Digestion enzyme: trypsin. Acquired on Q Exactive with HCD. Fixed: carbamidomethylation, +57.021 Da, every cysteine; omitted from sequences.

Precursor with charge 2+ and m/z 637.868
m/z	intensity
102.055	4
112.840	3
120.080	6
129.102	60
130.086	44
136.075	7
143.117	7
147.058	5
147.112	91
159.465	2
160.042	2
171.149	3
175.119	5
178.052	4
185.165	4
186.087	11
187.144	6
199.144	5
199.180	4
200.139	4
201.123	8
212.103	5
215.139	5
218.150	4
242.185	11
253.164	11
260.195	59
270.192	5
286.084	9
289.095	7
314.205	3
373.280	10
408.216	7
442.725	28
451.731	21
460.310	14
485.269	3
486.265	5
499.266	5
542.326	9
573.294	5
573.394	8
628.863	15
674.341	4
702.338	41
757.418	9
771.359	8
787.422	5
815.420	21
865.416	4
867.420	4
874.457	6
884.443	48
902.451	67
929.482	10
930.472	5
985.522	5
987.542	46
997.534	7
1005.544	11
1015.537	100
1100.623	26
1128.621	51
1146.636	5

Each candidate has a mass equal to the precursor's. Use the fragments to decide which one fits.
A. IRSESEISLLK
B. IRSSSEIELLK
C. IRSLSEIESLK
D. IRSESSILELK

Candidate A, IRSESEISLLK. Tally of matched b and y ions: 16 for A, 9 for B, 6 for C and 8 for D.

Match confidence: near certain
Fragment ions:
ion	m/z
y(1)	147.112
y(2)	260.195
y(3)	373.280
y(4)	460.310
y(5)	573.394
y(9)	1005.544
b(2)	270.192
b(4)	486.265
b(5)	573.294
b(6)	702.338
b(7)	815.420
b(7)²⁺	408.216
b(8)	902.451
b(8)²⁺	451.731
b(9)	1015.537
b(10)	1128.621
y(1)-H2O	129.102
y(1)-NH3	130.086
y(2)-H2O	242.185
b(2)-NH3	253.164
b(8)-H2O	884.443
b(8)-H2O²⁺	442.725
b(9)-H2O	997.534
b(9)-H2O²⁺	499.266
a(6)	674.341
a(7)	787.422
a(8)	874.457
a(9)	987.542
a(10)	1100.623
precursor-H2O²⁺	628.863
int(IS)	201.123
int(ISL)	314.205
imm. E	102.055